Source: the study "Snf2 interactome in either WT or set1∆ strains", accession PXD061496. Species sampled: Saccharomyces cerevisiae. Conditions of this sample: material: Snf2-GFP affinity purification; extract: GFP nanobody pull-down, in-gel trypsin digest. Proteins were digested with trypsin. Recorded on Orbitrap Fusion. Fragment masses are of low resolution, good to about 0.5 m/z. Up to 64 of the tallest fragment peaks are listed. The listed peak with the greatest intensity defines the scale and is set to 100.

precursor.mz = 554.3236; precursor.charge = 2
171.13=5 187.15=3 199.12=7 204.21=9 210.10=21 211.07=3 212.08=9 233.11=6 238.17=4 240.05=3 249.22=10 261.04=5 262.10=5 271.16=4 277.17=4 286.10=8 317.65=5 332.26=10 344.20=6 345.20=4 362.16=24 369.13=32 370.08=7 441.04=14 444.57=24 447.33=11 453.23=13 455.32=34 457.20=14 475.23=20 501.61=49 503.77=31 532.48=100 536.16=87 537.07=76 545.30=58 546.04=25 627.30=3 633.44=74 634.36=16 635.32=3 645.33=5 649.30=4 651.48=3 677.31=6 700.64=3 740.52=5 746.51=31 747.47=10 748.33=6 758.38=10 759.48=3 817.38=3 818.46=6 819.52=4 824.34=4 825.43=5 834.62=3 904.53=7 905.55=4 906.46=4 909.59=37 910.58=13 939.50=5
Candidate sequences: unknown